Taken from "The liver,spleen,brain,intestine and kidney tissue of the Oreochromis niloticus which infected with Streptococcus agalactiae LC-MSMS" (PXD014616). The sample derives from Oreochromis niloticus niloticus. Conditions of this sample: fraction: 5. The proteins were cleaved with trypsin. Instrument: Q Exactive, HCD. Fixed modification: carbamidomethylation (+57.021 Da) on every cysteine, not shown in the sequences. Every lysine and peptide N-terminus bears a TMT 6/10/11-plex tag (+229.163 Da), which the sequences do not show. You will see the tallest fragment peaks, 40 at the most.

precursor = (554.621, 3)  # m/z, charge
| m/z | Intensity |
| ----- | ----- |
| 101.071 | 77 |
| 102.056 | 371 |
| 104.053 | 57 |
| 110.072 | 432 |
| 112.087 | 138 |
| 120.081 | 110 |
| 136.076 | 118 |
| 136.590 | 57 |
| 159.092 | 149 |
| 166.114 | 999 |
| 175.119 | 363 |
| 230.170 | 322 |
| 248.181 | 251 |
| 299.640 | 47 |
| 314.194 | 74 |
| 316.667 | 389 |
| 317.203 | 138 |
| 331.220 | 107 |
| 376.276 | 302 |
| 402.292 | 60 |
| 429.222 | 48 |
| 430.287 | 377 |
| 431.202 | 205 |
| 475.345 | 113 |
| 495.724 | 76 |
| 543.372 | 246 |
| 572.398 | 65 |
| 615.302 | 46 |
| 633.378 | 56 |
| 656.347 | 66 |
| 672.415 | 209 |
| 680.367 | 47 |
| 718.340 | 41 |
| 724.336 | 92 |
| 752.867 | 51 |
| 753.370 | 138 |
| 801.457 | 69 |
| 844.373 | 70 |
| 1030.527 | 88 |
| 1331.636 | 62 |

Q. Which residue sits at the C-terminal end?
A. Arginine, symbol R.

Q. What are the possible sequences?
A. SLIEEGGDWDRR
Chance of being right: 0.99
Also possible: none

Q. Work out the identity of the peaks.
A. y1 (175.119) | y2 (331.220) | y2++ (166.114) | y4++ (316.667) | y7++ (431.202) | y8++ (495.724) | b1 (317.203) | b2 (430.287) | b3 (543.372) | b4 (672.415) | b5 (801.457) | b8 (1030.527) | b10 (1331.636) | y2-NH3 (314.194) | y3-NH3 (429.222) | y4-NH3 (615.302) | y7-NH3 (844.373) | a2 (402.292) | immonium E (102.056) | immonium R-NH3 (112.087) | immonium W (159.092) | tag ion (230.170)

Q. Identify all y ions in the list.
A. y1, y2, y4, y7 and y8.